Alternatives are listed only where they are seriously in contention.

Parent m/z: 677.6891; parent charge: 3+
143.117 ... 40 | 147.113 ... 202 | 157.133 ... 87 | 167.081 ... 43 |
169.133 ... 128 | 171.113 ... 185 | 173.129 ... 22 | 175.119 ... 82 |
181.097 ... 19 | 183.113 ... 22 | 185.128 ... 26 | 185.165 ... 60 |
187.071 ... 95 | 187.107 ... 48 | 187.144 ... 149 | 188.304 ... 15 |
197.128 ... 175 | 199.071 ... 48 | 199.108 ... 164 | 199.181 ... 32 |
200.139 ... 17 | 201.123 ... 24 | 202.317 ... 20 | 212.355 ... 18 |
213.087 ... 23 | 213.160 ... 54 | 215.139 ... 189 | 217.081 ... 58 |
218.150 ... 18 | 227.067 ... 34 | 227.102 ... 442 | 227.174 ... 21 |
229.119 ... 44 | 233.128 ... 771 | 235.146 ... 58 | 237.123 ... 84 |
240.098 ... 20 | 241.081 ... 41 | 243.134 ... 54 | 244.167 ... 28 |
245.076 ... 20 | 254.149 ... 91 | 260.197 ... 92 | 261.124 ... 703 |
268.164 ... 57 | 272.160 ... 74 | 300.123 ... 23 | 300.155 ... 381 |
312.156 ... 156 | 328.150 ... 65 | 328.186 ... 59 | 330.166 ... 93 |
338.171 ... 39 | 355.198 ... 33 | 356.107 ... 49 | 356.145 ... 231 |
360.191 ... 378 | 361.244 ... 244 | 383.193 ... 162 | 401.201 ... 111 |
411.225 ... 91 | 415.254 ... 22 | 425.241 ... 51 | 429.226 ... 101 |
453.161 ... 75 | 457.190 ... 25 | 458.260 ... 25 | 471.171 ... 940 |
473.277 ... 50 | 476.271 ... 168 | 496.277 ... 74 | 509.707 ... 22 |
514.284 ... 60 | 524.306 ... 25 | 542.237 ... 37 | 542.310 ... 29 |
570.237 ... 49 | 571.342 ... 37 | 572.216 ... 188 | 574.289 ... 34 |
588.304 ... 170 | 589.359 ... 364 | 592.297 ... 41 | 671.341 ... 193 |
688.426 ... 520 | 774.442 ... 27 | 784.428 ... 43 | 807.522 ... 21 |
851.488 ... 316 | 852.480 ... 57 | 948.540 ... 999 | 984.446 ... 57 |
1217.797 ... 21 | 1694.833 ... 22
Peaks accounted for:
147.113  y1
260.197  y2
361.244  y3
476.271  y4
589.359  y5
688.426  y6
851.488  y7
948.540  y8
524.306  y9 2+
171.113  b2
300.155  b3
514.284  b5
984.446  b9
458.260  y4-H2O
571.342  y5-H2O
496.277  b5-H2O
143.117  a2
272.160  a3
312.156  int(DVP)
328.150  int(TPE)
328.186  int(VLD)
330.166  int(LDT)
356.145  int(PEE)
360.191  int(VPY)
401.201  int(GEIT)
457.190  int(TPEE)
471.171  int(PEED)
473.277  int(PYVL)
570.237  int(PEEDV)
588.304  int(PYVLD)
Sequences that fit:
1. LGEITPEEDVPYVLDTIK	0.95
PTMs: none | Chemical formula: C92H147N19O32 | Theoretical neutral mass: 2030.0460 Da | Precursor mass error: -0.2 ppm | Share of listed intensity explained: 53% | Bonds covered: 12 of 17

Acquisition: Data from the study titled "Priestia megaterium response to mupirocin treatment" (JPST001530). The sample derives from Priestia megaterium NBRC 15308 = ATCC 14581. Conditions of this sample: strain: NBRC 15308 (ATCC 14581). Digestion was done with trypsin. Mass spectrometer used: Q Exactive.